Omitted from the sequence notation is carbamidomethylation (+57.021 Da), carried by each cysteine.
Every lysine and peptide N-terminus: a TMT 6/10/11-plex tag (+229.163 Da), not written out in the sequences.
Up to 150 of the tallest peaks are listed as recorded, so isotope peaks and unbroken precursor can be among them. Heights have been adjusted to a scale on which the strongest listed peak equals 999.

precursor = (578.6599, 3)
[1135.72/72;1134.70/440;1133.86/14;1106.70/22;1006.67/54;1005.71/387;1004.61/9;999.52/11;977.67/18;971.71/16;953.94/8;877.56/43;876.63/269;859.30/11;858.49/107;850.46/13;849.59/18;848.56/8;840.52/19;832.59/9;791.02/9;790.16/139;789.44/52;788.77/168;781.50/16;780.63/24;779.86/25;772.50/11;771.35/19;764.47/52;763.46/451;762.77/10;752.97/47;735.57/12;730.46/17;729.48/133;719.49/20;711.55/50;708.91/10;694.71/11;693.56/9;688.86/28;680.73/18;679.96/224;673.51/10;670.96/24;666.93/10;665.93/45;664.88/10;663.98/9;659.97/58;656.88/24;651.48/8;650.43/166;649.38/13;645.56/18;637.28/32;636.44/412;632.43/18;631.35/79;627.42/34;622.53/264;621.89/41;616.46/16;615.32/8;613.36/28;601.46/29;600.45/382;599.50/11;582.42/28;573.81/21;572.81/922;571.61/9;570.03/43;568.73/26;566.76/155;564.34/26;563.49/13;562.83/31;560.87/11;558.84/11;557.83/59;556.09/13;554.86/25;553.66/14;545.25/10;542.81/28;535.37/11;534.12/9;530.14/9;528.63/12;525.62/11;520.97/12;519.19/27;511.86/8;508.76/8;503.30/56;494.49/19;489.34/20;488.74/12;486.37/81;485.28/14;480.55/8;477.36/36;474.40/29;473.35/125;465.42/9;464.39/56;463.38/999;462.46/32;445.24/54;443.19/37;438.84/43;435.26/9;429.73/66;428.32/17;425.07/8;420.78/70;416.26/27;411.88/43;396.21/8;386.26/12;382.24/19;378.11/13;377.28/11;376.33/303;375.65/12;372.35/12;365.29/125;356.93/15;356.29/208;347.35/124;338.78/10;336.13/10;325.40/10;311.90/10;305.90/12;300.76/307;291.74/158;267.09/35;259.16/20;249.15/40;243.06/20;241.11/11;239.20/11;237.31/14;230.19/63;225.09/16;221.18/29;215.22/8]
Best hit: WSFLLEEHSK (confidence 99%)
Calculated mass: 1732.9554 Da | Explained intensity: 66% | Backbone bonds with an ion: 8 of 9 | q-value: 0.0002 | Source protein: SWI/SNF-related matrix-associated actin-dependent regulator of chromatin subfamily A-like protein 1 (SMARCAL1, Q9NZC9) | Taxon: Homo sapiens | Observed mass: 1732.958 Da | Order not fixed by the main ion series: S2-F3
Identified fragments:
y3++: 300.76
y4++: 365.29
y1: 376.33
y1 isotope: 377.28
b1: 416.26
b5++: 438.84
y2: 463.38
y2 isotope: 464.39
y6++: 486.37
prec-H2O+++: 572.81
y3-H2O: 582.42
y3: 600.45
y3 isotope: 601.46
a3: 622.53
b8++: 636.44
b3: 650.43
b3 isotope: 651.48
y9++: 659.97
b9++: 679.96
y4-H2O: 711.55
y4: 729.48
y4 isotope: 730.46
b4: 763.46
b4 isotope: 764.47
y5: 858.49
y5 isotope: 859.30
b5: 876.63
b5 isotope: 877.56
b6: 1005.71
b6 isotope: 1006.67
b7: 1134.70
b7 isotope: 1135.72

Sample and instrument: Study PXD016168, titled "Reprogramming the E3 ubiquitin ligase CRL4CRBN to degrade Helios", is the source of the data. The sample analysed here came from Homo sapiens. Experimental condition: run type: fraction series; strain: Jurkat; material: cells; health: T-cell acute lymphoblastic leukemia cell line; time: 4 hours; tmt channels: vehicle (DMSO) x3, ALV1 1 µM, ALV2 1 µM; fraction: 18. The digesting enzyme was trypsin. Fragmentation by CID; spectra measured on Orbitrap Fusion Lumos. Fragment masses are of low resolution, good to about 0.5 m/z.